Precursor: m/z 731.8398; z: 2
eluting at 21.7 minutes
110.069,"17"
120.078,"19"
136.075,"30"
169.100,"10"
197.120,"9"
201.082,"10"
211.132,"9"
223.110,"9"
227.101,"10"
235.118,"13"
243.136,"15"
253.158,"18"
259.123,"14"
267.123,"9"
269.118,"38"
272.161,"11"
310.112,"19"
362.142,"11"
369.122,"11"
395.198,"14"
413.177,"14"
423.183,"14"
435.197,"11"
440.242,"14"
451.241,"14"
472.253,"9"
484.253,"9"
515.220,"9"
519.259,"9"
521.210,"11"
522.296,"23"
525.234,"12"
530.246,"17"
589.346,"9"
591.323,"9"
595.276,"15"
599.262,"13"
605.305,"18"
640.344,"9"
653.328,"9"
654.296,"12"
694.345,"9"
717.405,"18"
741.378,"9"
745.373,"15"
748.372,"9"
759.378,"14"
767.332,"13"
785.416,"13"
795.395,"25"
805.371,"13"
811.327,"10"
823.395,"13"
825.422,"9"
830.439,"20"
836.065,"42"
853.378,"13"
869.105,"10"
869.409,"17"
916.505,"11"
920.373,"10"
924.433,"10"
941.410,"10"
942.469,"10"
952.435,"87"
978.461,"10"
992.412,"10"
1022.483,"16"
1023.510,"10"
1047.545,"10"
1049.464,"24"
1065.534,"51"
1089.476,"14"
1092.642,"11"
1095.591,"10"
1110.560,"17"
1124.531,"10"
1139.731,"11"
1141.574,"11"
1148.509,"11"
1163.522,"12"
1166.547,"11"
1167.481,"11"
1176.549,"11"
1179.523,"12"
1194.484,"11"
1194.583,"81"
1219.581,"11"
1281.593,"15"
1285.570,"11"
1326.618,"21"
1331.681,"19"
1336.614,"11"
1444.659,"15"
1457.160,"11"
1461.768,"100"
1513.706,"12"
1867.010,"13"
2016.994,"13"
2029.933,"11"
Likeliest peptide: HDGIVTAEELESY, 0.99
Theoretical neutral mass: 1461.6624 Da
Mass error: +1.8 ppm
Share of listed intensity explained: 29%
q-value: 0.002
Source protein: 45 kDa calcium-binding protein (SDF4, Q9BRK5)
Measured neutral mass: 1461.665 Da
Residues whose order the peaks leave open: H1-G3, I4-V5, T6-A7
Fragment assignments: 269.118 = y2 | 941.410 = y8 | 310.112 = b3 | 694.345 = b7 | 823.395 = b8 | 952.435 = b9 | 1065.534 = b10 | 1194.583 = b11 | 1281.593 = b12 | 1022.483 = y9-H2O | 605.305 = b6-H2O | 805.371 = b8-H2O | 1176.549 = b11-H2O | 795.395 = a8 | 272.161 = internal VTA | 110.069 = immonium H | 136.075 = immonium Y

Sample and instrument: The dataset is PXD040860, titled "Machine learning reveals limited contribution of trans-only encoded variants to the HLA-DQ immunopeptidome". Species sampled: Homo sapiens. Conditions of this sample: run type: fraction series; strain: IHW09023; material: HLA-homozygous B lymphoblastoid cells; medium: RPMI with 15% fetal bovine serum and sodium pyruvate; extract: HLA-DQ-bound peptides (SPVL3 antibody affinity eluate); fraction: RP-HPLC fraction 21. The peptides were measured without protease digestion. Acquisition was done on TripleTOF 5600.